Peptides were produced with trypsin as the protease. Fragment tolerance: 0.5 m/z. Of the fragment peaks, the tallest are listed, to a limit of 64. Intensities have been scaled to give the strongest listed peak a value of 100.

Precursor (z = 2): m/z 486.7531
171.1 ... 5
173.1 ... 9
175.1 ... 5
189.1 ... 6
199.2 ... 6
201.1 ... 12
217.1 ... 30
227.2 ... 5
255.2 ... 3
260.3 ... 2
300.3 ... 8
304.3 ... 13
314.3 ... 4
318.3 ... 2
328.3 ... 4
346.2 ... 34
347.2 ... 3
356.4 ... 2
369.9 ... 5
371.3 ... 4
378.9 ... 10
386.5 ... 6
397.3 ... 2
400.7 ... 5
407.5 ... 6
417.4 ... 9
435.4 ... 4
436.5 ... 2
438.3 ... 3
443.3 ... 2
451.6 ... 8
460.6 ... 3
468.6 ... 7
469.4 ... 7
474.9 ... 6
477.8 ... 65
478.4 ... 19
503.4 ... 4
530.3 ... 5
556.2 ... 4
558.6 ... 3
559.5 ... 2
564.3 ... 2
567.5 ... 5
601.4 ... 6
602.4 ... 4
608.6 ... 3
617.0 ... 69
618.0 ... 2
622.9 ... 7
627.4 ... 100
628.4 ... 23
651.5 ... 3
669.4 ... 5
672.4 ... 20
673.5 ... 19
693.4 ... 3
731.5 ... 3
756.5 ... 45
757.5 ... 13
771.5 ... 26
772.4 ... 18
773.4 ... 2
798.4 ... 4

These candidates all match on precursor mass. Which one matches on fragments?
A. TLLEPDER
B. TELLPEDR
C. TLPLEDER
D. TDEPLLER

Option D: TDEPLLER.

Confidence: high, 99%
Fragment ions:
175.1  y1
189.1  a2
199.2  b2-H2O
217.1  b2
304.3  y2
318.3  a3
328.3  b3-H2O
346.2  b3
378.9  y6++
417.4  y3
443.3  b4
477.8  p-H2O++
530.3  y4
627.4  y5
628.4  y5 iso1
651.5  b6-H2O
669.4  b6
756.5  y6
757.5  y6 iso1
798.4  b7